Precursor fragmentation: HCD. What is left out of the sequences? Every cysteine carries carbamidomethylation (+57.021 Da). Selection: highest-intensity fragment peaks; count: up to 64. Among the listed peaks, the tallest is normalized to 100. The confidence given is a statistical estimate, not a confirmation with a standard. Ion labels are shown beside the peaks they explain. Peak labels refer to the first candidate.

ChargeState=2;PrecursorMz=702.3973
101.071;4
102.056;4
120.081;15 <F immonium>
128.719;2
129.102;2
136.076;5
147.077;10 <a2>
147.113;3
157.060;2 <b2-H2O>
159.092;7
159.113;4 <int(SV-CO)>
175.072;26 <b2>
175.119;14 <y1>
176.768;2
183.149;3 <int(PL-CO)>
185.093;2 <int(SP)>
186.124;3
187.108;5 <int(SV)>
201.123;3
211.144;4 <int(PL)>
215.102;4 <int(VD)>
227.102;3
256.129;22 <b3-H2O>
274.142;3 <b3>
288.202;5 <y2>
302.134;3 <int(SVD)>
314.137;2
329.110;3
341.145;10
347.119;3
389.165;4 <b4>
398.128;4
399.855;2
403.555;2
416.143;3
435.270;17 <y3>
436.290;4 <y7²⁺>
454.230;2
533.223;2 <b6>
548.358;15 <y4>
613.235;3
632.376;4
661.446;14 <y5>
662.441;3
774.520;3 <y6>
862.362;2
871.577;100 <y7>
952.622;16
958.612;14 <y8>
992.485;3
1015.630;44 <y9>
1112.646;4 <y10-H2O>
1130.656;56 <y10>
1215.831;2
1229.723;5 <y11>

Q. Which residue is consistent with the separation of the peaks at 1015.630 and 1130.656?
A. Spacing 115.026 -> aspartate (D), residue mass 115.027.

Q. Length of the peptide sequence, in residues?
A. Its length is 13 residues.

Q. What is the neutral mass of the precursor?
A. Taking the proton mass 1.00728 off the m/z and then multiplying by 2 gives 1402.780 Da.

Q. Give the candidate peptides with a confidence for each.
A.
* SSVDGSPLLLFLR: confident, 99%

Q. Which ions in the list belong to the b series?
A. b2, b3, b4 and b6.

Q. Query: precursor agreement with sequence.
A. Expected m/z 702.3983; deviation -1.4 ppm.